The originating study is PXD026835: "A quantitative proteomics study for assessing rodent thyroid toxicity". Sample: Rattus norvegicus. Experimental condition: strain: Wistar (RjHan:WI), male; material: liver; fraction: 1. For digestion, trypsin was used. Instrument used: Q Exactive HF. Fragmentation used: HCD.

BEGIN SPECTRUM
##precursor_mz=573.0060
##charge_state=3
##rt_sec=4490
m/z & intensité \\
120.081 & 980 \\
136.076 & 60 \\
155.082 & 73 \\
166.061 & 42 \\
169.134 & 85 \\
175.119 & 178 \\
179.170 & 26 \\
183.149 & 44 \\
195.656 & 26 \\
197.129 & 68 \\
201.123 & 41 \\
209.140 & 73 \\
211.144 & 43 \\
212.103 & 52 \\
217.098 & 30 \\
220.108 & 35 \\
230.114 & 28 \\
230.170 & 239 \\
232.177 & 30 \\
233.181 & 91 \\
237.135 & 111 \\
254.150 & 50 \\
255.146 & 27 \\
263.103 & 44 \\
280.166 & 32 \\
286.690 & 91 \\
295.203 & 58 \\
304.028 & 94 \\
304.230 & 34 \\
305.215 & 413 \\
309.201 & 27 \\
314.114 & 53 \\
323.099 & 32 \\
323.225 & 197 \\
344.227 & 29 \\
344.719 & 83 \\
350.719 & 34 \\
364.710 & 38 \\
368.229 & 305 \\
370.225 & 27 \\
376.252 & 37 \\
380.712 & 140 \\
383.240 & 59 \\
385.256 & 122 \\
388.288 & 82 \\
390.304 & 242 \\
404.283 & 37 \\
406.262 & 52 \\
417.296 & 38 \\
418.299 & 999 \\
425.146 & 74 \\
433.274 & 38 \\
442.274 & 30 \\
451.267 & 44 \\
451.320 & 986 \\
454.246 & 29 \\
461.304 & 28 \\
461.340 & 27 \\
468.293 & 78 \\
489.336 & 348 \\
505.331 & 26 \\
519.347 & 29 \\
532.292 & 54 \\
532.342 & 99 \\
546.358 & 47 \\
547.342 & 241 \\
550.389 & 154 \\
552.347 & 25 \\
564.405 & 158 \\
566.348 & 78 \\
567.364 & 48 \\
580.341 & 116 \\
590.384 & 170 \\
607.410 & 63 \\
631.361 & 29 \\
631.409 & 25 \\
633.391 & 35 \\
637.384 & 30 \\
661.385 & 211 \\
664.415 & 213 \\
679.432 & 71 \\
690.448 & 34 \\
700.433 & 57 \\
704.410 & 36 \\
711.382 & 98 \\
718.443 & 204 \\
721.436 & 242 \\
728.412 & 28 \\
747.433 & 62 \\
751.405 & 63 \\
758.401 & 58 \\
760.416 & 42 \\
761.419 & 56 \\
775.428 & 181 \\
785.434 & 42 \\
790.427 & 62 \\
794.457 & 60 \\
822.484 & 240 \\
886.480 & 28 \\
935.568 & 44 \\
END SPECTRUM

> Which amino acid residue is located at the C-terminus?
Arginine [R].

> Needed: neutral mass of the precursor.
1715.996 Da; that is (m/z − 1.00728) times 3.

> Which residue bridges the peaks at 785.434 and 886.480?
The gap is 101.046, which matches threonine (T), residue mass 101.048.

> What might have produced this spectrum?
#1 (+304.21)-LATQLTGPVM(+15.99)PIR	99%

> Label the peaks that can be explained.
175.12: y1
254.15: internal-GPV
305.22: tag ion
364.71: y6 2+
368.23: y3-NH3
385.26: y3
390.30: a1
418.30: b1
461.34: a2
468.29: y4-CH4SO
489.34: b2
532.29: y4
567.36: y5-CH4SO
590.38: b3
631.36: y5
664.42: y6-CH4SO
690.45: a4
700.43: b4-H2O
711.38: y6-NH3
718.44: b4
721.44: y7-CH4SO
728.41: y6
785.43: y7
822.48: y8-CH4SO
886.48: y8
935.57: y9-CH4SO

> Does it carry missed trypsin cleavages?
Zero missed sites.

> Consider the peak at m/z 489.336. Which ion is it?
Identity of m/z 489.336: b2 - the first 2 residues (LA), charge 1+.

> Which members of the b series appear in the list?
b1, b2, b3 and b4.

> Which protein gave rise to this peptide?
Large ribosomal subunit protein eL13 (Rpl13, P41123), residues 146 to 158; number of other genes with the same peptide: 5.